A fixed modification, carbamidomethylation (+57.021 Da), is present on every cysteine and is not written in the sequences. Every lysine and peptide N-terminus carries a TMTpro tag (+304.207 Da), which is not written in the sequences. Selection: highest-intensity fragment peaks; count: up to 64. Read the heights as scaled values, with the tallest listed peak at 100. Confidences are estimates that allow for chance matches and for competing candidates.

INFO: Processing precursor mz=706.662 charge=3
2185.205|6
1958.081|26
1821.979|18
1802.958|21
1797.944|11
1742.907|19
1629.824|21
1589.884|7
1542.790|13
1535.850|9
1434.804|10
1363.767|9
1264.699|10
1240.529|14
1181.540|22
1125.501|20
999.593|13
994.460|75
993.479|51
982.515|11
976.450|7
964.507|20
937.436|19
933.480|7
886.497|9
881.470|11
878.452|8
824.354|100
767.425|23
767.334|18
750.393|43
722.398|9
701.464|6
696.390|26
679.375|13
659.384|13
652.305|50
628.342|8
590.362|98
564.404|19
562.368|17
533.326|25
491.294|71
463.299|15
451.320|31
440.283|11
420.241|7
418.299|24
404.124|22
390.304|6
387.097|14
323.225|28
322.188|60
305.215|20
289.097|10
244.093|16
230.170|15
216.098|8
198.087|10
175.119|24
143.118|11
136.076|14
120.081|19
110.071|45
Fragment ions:
  175.119 y_1 +R
  322.188 y_2 +F
  652.305 y_5 +SQD
  767.334 y_6 +D
  824.354 y_7 +G
  937.436 y_8 +L
  994.460 y_9 +G
  1125.501 y_10 +M
  1240.529 y_11 +D
  491.294 b_1 +W
  590.362 b_2 +V
  750.393 b_3 +C
  878.452 b_4 +Q
  993.479 b_5 +D
  1181.540 b_7 +MG
  976.450 b_5-NH3
  463.299 a_1
  562.368 a_2
  722.398 a_3
  198.087 SQ-H2O internal
  216.098 SQ internal
  244.093 QD internal
  289.097 CQ internal
  404.124 CQD internal
  120.081 imm. F
  305.215 whole tag
Likeliest peptide: WVCQDMGLGDSQDFR
Confidence: 0.99
Other possibilities: none close
Mods: only the fixed ones
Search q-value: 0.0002
Protein match: Transmembrane protein 132B (Tmem132b, A0A0G2K3D9)
Protein's organism: Rattus norvegicus
Neutral mass: 2116.964 Da

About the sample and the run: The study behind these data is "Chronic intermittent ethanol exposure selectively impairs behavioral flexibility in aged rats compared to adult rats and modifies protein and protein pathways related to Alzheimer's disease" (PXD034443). Derived from Rattus norvegicus. Experimental condition: material: hippocampus; time: young adult (8 weeks old at start); tmt mix: ethanol gavage and water gavage rats; fraction: 23. Enzymatic digestion was performed using trypsin. The instrument used was Q Exactive HF.